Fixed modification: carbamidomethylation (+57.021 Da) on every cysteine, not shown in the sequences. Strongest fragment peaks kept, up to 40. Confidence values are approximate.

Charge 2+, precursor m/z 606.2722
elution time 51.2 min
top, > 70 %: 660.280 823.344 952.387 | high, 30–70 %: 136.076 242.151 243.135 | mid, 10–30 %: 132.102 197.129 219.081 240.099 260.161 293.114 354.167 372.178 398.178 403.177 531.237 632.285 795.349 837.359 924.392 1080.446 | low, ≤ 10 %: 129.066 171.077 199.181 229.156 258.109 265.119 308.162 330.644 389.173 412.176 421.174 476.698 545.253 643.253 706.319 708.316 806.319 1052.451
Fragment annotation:
132.102: y1
260.161: y2
403.177: b3
531.237: b4
660.280: b5
330.644: b5^2+
823.344: b6
412.176: b6^2+
952.387: b7
476.698: b7^2+
1080.446: b8
242.151: y2-18
243.135: y2-17
372.178: y3-17
643.253: b5-17
806.319: b6-17
219.081: a2
632.285: a5
795.349: a6
924.392: a7
1052.451: a8
240.099: QE-18 internal
258.109: QE internal
265.119: EY-28 internal
293.114: EY internal
421.174: QEY internal
545.253: MRQE internal
136.076: immonium Y
ID: DMRQEYEQL, probability 99%
Monoisotopic mass: 1210.5288 Da; Error: +0.8 ppm; Explained intensity: 85%; Cleavages seen: 6 of 8; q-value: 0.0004; Protein: Keratin, type I cytoskeletal 9 (KRT9, P35527); Residues: 325-333; Specificity: one end was not made by the enzyme

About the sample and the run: The sample is from Homo sapiens. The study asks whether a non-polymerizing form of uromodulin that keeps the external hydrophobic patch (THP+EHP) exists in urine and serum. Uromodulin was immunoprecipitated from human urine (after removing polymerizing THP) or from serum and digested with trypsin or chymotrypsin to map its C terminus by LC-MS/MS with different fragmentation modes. Sample details: method: Orbitrap Fusion Lumos, chymotrypsin digest, EThcD. Digestion enzyme: chymotrypsin. Ions fragmented via HCD.